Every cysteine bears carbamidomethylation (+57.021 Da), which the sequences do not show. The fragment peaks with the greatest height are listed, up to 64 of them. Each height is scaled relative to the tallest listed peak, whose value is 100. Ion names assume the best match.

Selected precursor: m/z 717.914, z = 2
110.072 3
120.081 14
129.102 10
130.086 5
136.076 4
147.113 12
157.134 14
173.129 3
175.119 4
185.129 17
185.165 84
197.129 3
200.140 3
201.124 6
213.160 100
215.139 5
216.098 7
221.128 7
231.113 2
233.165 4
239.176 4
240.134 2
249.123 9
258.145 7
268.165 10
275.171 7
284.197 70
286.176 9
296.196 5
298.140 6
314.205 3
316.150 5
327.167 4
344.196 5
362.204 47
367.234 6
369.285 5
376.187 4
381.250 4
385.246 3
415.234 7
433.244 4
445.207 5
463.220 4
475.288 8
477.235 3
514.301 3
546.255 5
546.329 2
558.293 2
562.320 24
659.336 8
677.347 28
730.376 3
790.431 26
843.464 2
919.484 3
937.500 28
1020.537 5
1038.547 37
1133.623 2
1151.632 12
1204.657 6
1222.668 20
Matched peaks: 120.081 is imm(F) | 129.102 is y1-H2O+ | 130.086 is y1-NH3+ | 147.113 is y1+ | 157.134 is internal LA-CO | 173.129 is internal SI-CO | 185.129 is internal LA | 185.165 is a2+ | 197.129 is internal LT-H2O | 201.124 is internal SI | 213.160 is b2+ | 215.139 is internal LT | 216.098 is internal SQ | 221.128 is internal TF-CO | 231.113 is internal TF-H2O | 249.123 is internal TF | 258.145 is y2-NH3+ | 268.165 is internal ALT-H2O | 275.171 is y2+ | 284.197 is b3+ | 286.176 is internal ALT | 298.140 is internal IDS-H2O | 316.150 is internal IDS | 344.196 is y3-H2O+ | 362.204 is y3+ | 376.187 is internal FID | 433.244 is internal ALTF | 463.220 is internal FIDS | 475.288 is y4+ | 477.235 is internal TFID | 562.320 is y5+ | 659.336 is y6-H2O+ | 677.347 is y6+ | 790.431 is y7+ | 919.484 is y8-H2O+ | 937.500 is y8+ | 1020.537 is y9-H2O+ | 1038.547 is y9+ | 1133.623 is y10-H2O+ | 1151.632 is y10+ | 1204.657 is y11-H2O+ | 1222.668 is y11+
Shortlist:
1. VLALTFIDSISQK: very high
Formula: C66H111N15O20
Share of listed intensity explained: 89%
Backbone bonds with an ion: 11 of 12
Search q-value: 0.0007

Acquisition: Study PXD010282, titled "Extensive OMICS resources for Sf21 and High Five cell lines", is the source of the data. The study's record names Spodoptera frugiperda and Trichoplusia ni. Sample details: strain: Sf21; material: cells; extract: tryptic peptides, high pH reversed-phase prefractionated; method: MaxQuant Andromeda peak list, HCD FTMS. The protein sample was treated with trypsin for digestion. Fragment m/z values are singly charged equivalents where a charge could be assigned, and as recorded otherwise.